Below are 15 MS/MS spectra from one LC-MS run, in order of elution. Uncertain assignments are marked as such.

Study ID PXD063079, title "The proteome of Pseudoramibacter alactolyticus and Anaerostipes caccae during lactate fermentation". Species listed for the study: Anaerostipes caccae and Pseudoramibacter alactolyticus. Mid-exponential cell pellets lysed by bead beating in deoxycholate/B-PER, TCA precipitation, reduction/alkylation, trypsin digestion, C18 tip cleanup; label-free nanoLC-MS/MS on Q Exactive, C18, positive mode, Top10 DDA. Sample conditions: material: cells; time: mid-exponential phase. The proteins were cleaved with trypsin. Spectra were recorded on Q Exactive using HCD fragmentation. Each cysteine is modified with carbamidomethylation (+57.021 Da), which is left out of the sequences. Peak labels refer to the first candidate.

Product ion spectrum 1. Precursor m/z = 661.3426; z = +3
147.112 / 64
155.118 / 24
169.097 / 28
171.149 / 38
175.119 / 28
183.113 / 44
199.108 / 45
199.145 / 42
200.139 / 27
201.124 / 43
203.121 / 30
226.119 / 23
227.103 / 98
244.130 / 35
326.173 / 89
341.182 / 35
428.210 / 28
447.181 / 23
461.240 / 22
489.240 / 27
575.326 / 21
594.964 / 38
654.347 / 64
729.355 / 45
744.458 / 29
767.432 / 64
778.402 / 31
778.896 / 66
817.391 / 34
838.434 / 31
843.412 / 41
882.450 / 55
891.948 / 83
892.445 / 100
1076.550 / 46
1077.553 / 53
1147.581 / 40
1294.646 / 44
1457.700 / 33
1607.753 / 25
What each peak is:
147.11,y1
654.35,y6
767.43,y7
882.45,y8
1076.55,y10
1147.58,y11
1294.65,y12
1457.70,y13
729.36,y13^2+
778.90,y14^2+
843.41,y15^2+
891.95,y16^2+
594.96,y16^3+
200.14,b2
183.11,b2-NH3
169.10,int. AP
199.11,int. PE-CO
201.12,int. IS
227.10,int. PE
326.17,int. PEV
892.45,y16^2+ isotope
1077.55,y10 isotope
Putative IDs:
- KAPEVYFAGHN[+0.9840]ISGTYVK 99%

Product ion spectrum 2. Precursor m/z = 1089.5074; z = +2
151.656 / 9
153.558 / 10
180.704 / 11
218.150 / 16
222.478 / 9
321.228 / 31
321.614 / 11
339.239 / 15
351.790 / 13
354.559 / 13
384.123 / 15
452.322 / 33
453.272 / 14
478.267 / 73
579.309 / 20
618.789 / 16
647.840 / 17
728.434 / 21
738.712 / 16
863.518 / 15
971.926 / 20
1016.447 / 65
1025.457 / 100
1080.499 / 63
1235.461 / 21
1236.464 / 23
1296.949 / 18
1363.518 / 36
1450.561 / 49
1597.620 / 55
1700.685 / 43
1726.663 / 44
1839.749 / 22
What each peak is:
218.15,y2
478.27,y4
579.31,y5
1235.46,y11
1363.52,y13
1450.56,y14
1597.62,y15
1726.66,y16
1839.75,y17
1025.46,y19^2+
339.24,b3
452.32,b4
728.43,b6
1016.45,b19^2+
321.23,b3-H2O
971.93,b18-H2O^2+
1080.50,parent-H2O^2+
453.27,int. PLLE
1236.46,y11 isotope
Putative IDs:
- KPLLEFSGACAGCGETPYAK, carrying a sodium ion in place of a proton (+21.982 Da) at an undetermined site 90%

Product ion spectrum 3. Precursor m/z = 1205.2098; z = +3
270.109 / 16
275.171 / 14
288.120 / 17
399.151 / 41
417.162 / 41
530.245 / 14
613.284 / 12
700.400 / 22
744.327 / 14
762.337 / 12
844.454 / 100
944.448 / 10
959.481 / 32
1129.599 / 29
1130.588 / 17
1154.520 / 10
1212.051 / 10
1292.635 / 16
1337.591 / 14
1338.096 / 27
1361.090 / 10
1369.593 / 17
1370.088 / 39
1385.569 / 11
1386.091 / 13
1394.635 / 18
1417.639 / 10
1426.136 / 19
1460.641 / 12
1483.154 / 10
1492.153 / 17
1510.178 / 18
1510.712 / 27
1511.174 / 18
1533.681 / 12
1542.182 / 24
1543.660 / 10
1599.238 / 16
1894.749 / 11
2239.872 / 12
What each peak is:
275.17,y2
700.40,y6
844.45,y8
959.48,y9
1542.18,y27^2+
288.12,b3
417.16,b4
530.25,b5
1483.15,y26-NH3^2+
1510.18,y27-CH4SO^2+
1533.68,y27-NH3^2+
270.11,b3-H2O
399.15,b4-H2O
613.28,b6-H2O
Putative IDs:
- ADTEITM[+15.9949]LSLDDMDDRDETHYGLN[+0.9840]GSPTQVQK selected as M+1 90%

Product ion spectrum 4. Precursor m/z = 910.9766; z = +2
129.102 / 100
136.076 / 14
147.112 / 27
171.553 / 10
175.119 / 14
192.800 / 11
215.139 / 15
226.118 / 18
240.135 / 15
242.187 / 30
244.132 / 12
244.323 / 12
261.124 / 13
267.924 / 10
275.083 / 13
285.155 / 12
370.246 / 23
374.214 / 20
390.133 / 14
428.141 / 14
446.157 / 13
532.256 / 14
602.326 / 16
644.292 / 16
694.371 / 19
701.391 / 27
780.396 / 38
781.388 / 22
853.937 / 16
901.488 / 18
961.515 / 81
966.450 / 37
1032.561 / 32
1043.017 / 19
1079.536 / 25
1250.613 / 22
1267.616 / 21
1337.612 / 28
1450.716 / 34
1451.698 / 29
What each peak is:
147.11,y1
780.40,y7
966.45,y9
1079.54,y10
1337.61,y12
1450.72,y13
853.94,y15^2+
242.19,b2
370.25,b3
129.10,y1-H2O
244.13,y2-H2O
285.16,int. QGV
Putative IDs:
- LKQLEEIADSFQGVDK selected as M+1 99%

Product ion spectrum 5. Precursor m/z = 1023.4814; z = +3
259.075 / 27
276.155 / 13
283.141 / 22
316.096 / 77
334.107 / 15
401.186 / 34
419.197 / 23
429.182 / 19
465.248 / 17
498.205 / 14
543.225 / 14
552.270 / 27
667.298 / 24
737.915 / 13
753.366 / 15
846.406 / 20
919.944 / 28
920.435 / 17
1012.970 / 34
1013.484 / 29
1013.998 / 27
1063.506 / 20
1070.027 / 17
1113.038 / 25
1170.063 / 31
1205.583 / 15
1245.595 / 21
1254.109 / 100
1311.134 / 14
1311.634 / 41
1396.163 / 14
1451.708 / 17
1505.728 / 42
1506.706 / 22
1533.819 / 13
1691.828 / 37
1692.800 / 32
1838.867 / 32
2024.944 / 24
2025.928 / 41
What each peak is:
276.16,y2
552.27,y4
667.30,y5
1063.51,y9
1505.73,y14
753.37,y14^2+
1691.83,y15
846.41,y15^2+
1838.87,y16
919.94,y16^2+
2024.94,y17
1012.97,y17^2+
1113.04,y19^2+
1170.06,y20^2+
1205.58,y21^2+
1254.11,y22^2+
1311.13,y23^2+
1396.16,y25^2+
334.11,b3
1245.60,y22-NH3^2+
259.08,b2-H2O
316.10,b3-H2O
429.18,b4-H2O
543.23,b5-H2O
283.14,int. NPA
1311.63,y23^2+ isotope
Putative IDs:
- EM[+15.9949]GLNPANSIWFWGAGTRPALDDFEEK selected as M+1 98%

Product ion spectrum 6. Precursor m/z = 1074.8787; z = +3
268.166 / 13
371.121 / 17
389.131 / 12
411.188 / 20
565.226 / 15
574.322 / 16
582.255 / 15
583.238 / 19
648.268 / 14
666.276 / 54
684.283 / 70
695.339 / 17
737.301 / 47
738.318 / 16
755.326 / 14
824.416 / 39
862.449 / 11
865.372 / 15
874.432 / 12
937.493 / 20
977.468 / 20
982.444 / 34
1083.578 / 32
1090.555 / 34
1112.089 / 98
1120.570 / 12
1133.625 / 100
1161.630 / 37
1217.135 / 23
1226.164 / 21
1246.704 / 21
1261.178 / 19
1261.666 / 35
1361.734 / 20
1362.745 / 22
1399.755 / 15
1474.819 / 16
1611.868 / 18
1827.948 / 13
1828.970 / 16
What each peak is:
574.32,y5
824.42,y7
937.49,y8
1133.63,y10
1246.70,y11
1361.73,y12
1474.82,y13
1611.87,y14
1827.95,y16
1083.58,y19^2+
1112.09,y20^2+
1161.63,y21^2+
1261.67,y23^2+
862.45,y15-NH3^2+
1217.14,y22-H2O^2+
411.19,b4-NH3
582.26,b6-H2O
583.24,b6-NH3
684.28,b7-NH3
755.33,b8-NH3
982.44,b10-H2O
389.13,int. DGDT
1362.75,y12 isotope
Putative IDs:
- QAIDGDTAQ[+0.9840]VGPQISEHLDIPVISYAQDIK 70%
- QAIDGDTAQVGPQISEHLDIPVISYAQDIK selected as M+1 10%
- Q[+0.9840]AIDGDTAQVGPQISEHLDIPVISYAQDIK 5%

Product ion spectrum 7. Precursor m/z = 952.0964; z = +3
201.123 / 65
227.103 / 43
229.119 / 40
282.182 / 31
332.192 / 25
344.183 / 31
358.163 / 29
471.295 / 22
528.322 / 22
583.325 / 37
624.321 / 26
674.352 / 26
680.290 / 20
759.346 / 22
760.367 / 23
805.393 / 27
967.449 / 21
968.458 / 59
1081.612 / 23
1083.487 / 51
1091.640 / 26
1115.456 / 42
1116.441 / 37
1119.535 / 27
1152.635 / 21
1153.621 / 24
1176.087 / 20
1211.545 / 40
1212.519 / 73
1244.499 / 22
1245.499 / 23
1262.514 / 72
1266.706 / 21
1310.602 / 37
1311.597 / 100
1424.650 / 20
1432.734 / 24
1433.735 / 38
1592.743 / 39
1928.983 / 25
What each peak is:
332.19,y3
674.35,y6
805.39,y7
968.46,y8
1083.49,y9
1212.52,y10
1311.60,y11
1424.65,y12
1592.74,y14
1115.46,b9
1262.51,b10
680.29,b11^2+
201.12,y2-NH3
1244.50,b10-H2O
1245.50,b10-NH3
229.12,int. VE
282.18,int. PAI
Putative IDs:
- EACNKYYDAFPAIVEDYMN[+0.9840]QVNAK 65%
- EACNKYYDAFPAIVEDYMNQ[+0.9840]VNAK 20%
The peaks do not settle the modification site.

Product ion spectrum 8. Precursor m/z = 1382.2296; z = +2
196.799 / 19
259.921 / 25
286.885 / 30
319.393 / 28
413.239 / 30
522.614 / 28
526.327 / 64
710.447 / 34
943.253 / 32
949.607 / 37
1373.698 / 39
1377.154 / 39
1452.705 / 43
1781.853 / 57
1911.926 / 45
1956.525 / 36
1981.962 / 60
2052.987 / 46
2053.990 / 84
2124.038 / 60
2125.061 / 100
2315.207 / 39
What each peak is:
1452.71,y12
1781.85,y15
1981.96,y17
2052.99,y18
2124.04,y19
526.33,b5
710.45,b7
413.24,int. VLEA
2053.99,y18 isotope
Putative IDs:
- LVLEAIAAAESIEASEEDFKKELEK selected as M+1 90%

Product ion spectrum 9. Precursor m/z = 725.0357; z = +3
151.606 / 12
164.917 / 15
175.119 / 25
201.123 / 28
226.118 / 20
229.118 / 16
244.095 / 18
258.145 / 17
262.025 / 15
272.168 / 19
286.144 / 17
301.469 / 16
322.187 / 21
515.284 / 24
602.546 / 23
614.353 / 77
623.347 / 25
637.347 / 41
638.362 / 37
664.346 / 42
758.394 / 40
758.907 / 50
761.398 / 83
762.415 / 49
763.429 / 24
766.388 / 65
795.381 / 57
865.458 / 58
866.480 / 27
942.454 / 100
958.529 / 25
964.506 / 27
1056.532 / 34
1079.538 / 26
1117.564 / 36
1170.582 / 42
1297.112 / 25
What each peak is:
175.12,y1
322.19,y2
664.35,y5
795.38,y6
942.45,y7
1170.58,y9
258.15,b2
515.28,b5
614.35,b6
761.40,b7
1117.56,b10
201.12,int. DL-CO
229.12,int. DL
244.10,int. QD
Putative IDs:
- KESVAVM[+15.9949]LQDLFMNEVFR selected as M+1 99%

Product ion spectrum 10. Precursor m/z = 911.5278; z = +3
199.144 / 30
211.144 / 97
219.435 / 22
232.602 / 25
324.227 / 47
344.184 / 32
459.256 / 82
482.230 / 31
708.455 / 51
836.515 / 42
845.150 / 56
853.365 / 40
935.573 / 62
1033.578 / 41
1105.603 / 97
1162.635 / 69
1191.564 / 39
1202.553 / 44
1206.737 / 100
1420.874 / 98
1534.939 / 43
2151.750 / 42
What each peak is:
708.46,y6
836.52,y7
935.57,y8
1206.74,y11
1420.87,y13
1033.58,y19^2+
1105.60,y21^2+
845.15,y24^3+
199.14,b2
211.14,int. PI
324.23,int. PII
Putative IDs:
- VVPIISGGNM[+15.9949]DVITIASLVQHGLIIR selected as M+1 90%

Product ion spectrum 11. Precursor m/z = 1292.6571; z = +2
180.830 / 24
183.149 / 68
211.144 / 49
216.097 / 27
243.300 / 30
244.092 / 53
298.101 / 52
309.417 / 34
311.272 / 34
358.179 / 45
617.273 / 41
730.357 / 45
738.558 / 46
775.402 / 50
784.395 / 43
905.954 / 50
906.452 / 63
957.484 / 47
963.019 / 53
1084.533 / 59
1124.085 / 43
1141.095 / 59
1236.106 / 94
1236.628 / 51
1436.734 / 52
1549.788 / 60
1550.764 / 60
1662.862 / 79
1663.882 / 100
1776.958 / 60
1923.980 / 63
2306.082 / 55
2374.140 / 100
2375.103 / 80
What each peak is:
211.14,b2
730.36,b6
957.48,b8
1549.79,b14
775.40,b14^2+
1662.86,b15
1923.98,b17
183.15,a2
358.18,int. PPY
617.27,int. PPYMQ
Putative IDs:
- LPPYMQNILDHGGLINFLNEGEV selected as M+1 45%
- LPPYMQNILDHGGLINFLN[+0.9840]EGEV 35%
Either deamidation, or the instrument picked a heavier isotope.

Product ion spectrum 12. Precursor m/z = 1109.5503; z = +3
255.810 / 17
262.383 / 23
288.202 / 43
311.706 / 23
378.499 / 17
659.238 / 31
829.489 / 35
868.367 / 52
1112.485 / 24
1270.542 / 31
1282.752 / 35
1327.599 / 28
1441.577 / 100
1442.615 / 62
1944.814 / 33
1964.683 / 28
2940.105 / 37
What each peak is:
288.20,y2
868.37,y7
1270.54,y10
1441.58,y13
1944.81,y18
829.49,b7
1282.75,b12
Putative IDs:
- KLETFPIPTIAAVN[+0.9840]GFALGGGCEISMSCDIR selected as M+1 60%

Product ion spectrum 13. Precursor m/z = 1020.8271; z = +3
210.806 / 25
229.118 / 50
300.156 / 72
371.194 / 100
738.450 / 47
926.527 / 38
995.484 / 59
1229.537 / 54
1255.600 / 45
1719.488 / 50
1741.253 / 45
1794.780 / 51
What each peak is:
995.48,y9
1229.54,y11
229.12,b2
300.16,b3
371.19,b4
1255.60,b12
Putative IDs:
- DLAAIAMSYGYVYVAQISM[+15.9949]GADYNQTVK selected as M+2 60%

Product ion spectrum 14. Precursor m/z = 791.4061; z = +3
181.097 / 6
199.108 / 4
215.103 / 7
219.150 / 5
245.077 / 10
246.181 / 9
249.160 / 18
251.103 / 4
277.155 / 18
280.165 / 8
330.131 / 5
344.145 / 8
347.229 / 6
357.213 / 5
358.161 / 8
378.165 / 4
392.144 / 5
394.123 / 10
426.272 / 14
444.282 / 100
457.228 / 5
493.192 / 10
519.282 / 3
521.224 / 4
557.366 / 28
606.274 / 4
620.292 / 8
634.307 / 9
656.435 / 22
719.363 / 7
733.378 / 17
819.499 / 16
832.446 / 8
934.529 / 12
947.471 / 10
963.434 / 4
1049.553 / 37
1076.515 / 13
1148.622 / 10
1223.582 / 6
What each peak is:
246.18,y2
347.23,y3
444.28,y4
557.37,y5
656.44,y6
819.50,y7
934.53,y8
1049.55,y9
1148.62,y10
277.16,b2
519.28,b4
634.31,b5
733.38,b6
832.45,b7
947.47,b8
1076.52,b9
1223.58,b10
426.27,y4-H2O
249.16,a2
181.10,int. PT-H2O
199.11,int. PT
215.10,int. DV
245.08,int. ED
330.13,int. VDD
344.15,int. EDV
358.16,int. IED
378.17,int. DYV
392.14,int. DEF
394.12,int. DDY
457.23,int. IEDV
493.19,int. VDDY
521.22,int. YIED
Putative IDs:
- LYIEDVVDEFVDDYVIPTVK selected as M+1 99%

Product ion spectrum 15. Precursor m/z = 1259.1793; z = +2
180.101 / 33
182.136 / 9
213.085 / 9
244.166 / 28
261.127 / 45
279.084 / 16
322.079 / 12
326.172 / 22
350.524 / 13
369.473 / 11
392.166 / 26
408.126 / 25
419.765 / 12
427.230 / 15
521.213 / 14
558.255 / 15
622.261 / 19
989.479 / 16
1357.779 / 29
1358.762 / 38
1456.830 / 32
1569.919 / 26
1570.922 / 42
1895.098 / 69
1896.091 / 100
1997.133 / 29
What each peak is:
244.17,y2
1357.78,y12
1456.83,y13
1569.92,y14
1895.10,y17
261.13,b2
392.17,b3
521.21,b4
622.26,b5
558.26,b5-CH4SO
279.08,int. M[+15.9949]M
326.17,int. PEV
408.13,int. M[+15.9949]ME
1570.92,y14 isotope
1896.09,y17 isotope
Putative IDs:
- IM[+15.9949]METPEVLVEGLNIVLDLFPK selected as M+1 85%